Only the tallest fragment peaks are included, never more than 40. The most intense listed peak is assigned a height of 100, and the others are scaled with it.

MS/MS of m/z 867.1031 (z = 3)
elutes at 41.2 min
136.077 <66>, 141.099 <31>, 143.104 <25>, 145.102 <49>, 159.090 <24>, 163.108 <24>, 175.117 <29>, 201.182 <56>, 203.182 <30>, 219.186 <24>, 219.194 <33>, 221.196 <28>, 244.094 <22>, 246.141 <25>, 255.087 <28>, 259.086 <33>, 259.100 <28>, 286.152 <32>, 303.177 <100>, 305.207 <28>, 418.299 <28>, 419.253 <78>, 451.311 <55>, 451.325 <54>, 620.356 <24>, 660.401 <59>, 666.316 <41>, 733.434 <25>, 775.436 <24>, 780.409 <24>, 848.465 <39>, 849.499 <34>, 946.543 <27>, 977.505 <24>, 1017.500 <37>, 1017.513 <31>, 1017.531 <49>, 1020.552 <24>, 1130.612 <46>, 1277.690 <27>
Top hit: (+304.21)-NLQNGQGLFTSDQILFTDQR
Certainty: 90%
Monoisotopic mass: 2598.3345 Da | Precursor mass error: -18.1 ppm | Share of listed intensity explained: 25% | Neutral mass: 2598.287 Da
Ions assigned:
| m/z | ion |
|---|---|
| 175.12 | y1 |
| 286.15 | y2-NH3 |
| 303.18 | y2 |
| 419.25 | b1 |
| 660.40 | b3 |
| 666.32 | y5 |
| 1020.55 | y8 |

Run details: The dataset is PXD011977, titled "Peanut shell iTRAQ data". Sample source (organism): Arachis hypogaea. Recorded for this sample: run type: fraction series; material: shell; extract: high-pH reversed-phase peptide fraction; itraq channels: mixed treatment conditions. The enzyme used for digestion was trypsin. Tandem mass spectra were obtained on TripleTOF 5600.